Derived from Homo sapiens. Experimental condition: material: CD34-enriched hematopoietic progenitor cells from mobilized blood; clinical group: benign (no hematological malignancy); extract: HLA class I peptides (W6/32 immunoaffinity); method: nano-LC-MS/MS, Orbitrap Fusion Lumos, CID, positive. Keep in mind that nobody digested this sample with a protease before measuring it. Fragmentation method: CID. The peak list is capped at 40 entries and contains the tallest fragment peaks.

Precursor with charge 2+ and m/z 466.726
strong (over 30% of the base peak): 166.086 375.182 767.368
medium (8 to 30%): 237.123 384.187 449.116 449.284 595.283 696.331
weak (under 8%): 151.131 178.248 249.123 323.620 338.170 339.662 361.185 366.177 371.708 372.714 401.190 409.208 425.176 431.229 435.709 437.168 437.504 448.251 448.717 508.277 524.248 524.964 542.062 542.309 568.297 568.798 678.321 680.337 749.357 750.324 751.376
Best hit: HGTEVATAF (0.99)
Modified residues: none
Monoisotopic mass: 931.4399 Da
Matched intensity: 76%
Cleavages seen: 5 of 8
Protein: Rho family-interacting cell polarization regulator 2 (RIPOR2, Q9Y4F9)
Residues whose order the peaks leave open: H1-E4
Fragment annotation:
  166.086 y1
  237.123 y2
  338.170 y3
  339.662 b7-H2O 2+
  375.182 b8-H2O 2+
  384.187 b8 2+
  409.208 y4
  425.176 b4
  508.277 y5
  524.248 b5
  595.283 b6
  678.321 b7-H2O
  696.331 b7
  749.357 b8-H2O
  767.368 b8